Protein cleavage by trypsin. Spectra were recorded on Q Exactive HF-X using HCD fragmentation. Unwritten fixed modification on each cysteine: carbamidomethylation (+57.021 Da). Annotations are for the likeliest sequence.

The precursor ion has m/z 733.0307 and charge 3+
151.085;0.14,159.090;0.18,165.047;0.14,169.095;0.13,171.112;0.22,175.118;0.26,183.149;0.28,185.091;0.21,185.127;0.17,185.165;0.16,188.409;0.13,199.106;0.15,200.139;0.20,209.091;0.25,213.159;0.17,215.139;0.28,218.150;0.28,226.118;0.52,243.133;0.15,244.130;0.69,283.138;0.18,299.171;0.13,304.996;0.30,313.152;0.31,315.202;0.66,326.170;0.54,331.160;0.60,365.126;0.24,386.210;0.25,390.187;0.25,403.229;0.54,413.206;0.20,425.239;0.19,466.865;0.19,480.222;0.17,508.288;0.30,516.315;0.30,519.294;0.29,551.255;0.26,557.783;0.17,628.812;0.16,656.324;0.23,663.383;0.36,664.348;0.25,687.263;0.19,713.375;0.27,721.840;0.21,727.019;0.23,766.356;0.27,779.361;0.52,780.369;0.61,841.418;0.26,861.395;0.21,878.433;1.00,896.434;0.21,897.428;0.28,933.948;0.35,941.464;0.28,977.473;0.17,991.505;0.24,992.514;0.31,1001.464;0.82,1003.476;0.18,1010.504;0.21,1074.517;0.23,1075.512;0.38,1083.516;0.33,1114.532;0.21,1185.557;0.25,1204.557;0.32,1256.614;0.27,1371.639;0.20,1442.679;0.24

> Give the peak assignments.
200.139 → y2-H2O
218.150 → y2
226.118 → b2-H2O
244.130 → b2
313.152 → b3-H2O
315.202 → y3
326.170 → internal-PLD
331.160 → b3
425.239 → internal-PLDV
519.294 → y5
557.783 → y10^2
628.812 → y12^2
656.324 → b6
713.375 → y7
721.840 → y14^2
727.019 → parent-H2O^3
841.418 → y8
933.948 → y18^2
941.464 → b9
977.473 → y19^2
1001.464 → y9
1083.516 → b11
1114.532 → y10
1256.614 → y12
1371.639 → y13
1442.679 → y14

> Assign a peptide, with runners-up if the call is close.
DKSPLDVADAAICQGHGFPAK (confidence 0.99)

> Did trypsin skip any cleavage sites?
Yes; the enzyme missed 1, after K2.

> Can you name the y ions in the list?
y2, y3, y5, y7, y8, y9, y10, y12, y13, y14, y18 and y19.

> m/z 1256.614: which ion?
The signal at m/z 1256.614 corresponds to y12, namely the last 12 residues (AAICQGHGFPAK), charge 1+.